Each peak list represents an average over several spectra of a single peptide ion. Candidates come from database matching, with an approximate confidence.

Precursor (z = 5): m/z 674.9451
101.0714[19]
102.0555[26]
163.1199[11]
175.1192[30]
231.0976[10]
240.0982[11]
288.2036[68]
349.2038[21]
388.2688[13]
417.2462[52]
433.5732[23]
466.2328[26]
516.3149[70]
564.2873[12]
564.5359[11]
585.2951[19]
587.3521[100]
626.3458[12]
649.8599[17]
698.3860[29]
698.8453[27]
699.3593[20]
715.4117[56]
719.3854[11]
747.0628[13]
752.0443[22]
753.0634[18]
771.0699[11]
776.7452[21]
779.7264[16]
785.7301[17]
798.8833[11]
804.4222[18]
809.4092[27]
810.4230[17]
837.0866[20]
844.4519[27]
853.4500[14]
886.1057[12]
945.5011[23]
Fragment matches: y1 = 175.12; y2 = 288.20; y3 = 417.25; y4 = 516.31; y5 = 587.35; y6 = 715.41; y7 = 844.45; y8 = 945.50; b9^2 = 698.85; b9^3 = 466.23; b11^2 = 798.88; b16^3 = 752.04; b17^3 = 785.73; b18^3 = 809.41; b20^3 = 886.11; y6-NH3 = 698.39; y6-H2O^2 = 349.20; b9-H3PO4^2 = 649.86; int. TE = 231.10; immonium Q = 101.07; immonium E = 102.06
Shortlist:
  [+144.1021]-RNS[+79.9663]QEVK[+144.1021]ADAEAGK[+144.1021]EQTATEQAVEIR, probability 90%
Elemental formula: C128[13C]9H233N41[15N]3O52P; Backbone bonds with an ion: 12 of 25; Residues whose order the peaks leave open: R1-D9, A10-E11, A12-Q16

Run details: This one is from Mus musculus. Fragmentation was carried out by HCD.